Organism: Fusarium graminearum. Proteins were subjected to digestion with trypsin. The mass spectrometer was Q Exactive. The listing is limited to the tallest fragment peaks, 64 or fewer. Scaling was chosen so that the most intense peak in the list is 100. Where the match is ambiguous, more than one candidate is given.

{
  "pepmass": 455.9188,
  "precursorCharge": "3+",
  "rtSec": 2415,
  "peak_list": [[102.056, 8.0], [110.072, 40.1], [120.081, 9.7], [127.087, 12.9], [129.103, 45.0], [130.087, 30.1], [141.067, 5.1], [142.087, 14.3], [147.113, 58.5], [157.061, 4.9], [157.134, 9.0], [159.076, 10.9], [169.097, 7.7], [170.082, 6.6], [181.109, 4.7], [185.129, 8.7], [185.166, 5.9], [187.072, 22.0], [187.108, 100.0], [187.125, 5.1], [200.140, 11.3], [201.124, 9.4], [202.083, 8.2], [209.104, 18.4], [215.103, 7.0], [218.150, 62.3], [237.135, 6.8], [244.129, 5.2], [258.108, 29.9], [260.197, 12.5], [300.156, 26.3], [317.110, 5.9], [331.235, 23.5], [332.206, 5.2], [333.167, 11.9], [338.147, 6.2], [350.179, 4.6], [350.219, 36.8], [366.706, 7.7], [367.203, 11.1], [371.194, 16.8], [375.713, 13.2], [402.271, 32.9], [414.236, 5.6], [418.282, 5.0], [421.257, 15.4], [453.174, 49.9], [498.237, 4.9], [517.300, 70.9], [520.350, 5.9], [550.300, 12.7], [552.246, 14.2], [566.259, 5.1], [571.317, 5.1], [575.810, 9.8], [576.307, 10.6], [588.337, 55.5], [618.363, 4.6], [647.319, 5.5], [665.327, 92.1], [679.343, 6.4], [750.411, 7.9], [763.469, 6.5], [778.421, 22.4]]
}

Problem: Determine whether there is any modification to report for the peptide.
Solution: Nope.

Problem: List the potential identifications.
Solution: LVHAEDLADALAK [very strong]

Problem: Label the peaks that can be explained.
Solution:
* 102.056 = imm. E
* 110.072 = imm. H
* 129.103 = y1-H2O
* 130.087 = y1-NH3
* 147.113 = y1
* 157.134 = int(LA-CO)
* 159.076 = int(AD-CO)
* 181.109 = int(HA-CO)
* 185.129 = int(LA)
* 185.166 = a2
* 187.072 = int(AD)
* 200.140 = y2-H2O
* 201.124 = y2-NH3
* 209.104 = int(HA)
* 218.150 = y2
* 237.135 = int(VH)
* 258.108 = int(ADA)
* 300.156 = int(DLA)
* 331.235 = y3
* 332.206 = b3-H2O
* 333.167 = b6^2
* 338.147 = int(HAE)
* 350.219 = b3
* 371.194 = int(LADA)
* 402.271 = y4
* 421.257 = b4
* 453.174 = int(HAED)
* 517.300 = y5
* 550.300 = b5
* 588.337 = y6
* 647.319 = b6-H2O
* 665.327 = b6